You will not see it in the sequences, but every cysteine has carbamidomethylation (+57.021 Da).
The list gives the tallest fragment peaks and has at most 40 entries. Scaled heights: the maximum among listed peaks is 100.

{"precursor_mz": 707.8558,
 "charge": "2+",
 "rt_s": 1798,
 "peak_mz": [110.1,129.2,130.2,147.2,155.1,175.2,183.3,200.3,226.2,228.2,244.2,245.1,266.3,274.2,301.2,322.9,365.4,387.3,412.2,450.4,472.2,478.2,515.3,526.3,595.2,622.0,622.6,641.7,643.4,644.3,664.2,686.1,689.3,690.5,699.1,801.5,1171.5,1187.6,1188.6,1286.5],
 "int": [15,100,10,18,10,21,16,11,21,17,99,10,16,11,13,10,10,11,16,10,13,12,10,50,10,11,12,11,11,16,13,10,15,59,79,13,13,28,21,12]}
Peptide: KVGTEVCN(deam)GGPAPK - very strong
Modifications: deamidation on N8; Elemental formula: C59H99N17O21S; Monoisotopic mass: 1413.6922 Da; Explained intensity: 59%; Bonds covered: 8 of 13; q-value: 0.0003; Measured neutral mass: 1413.697 Da
Peaks accounted for: 129.2: y1-H2O | 147.2: y1 | 200.3: a2 | 226.2: y2-H2O | 228.2: b2 | 244.2: y2 | 412.2: y4 | 515.3: b5 | 526.3: y6 | 699.1: precursor-H2O^2 | 801.5: y8 | 1171.5: b12 | 1187.6: y12 | 1188.6: y12 isotope | 1286.5: y13

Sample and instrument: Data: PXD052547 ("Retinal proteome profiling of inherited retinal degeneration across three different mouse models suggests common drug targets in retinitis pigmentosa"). This sample is of Mus musculus origin. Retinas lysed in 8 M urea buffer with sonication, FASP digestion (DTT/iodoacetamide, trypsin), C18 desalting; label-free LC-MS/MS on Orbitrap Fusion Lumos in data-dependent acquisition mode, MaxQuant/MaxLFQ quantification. Sample details: material: retina; genotype: RhoP23H/WT heterozygous; health: retinitis pigmentosa model (autosomal dominant). Proteins were subjected to digestion with trypsin. Run on Orbitrap Fusion Lumos, fragmented with HCD. Fragments were measured at unit resolution, so match them within 0.5 m/z.